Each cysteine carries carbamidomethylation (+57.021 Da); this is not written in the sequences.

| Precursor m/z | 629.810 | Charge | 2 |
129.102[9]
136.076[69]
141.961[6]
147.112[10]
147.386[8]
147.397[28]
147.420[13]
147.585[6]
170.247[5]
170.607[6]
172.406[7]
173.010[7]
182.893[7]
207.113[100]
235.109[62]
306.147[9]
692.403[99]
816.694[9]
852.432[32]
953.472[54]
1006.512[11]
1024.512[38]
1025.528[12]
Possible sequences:
* AYATCPFTLSK [0.99]
PTMs: only the fixed ones
Formula: C57H87N13O17S
Backbone bonds with an ion: 5 of 10
Measured neutral mass: 1257.605 Da
Stretches of unproven order: A1-Y2, P6-S10
Assignments: [(129.102, "y1-H2O+"), (136.076, "Y immonium"), (147.112, "y1+"), (207.113, "a2+"), (235.109, "b2+"), (306.147, "b3+"), (692.403, "y6+"), (852.432, "y7+"), (953.472, "y8+"), (1006.512, "y9-H2O+"), (1024.512, "y9+")]

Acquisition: Organisms in this study: Spodoptera frugiperda and Trichoplusia ni. Proteins were cut into peptides with trypsin. Fragment m/z values are singly charged equivalents where a charge could be assigned, and as recorded otherwise.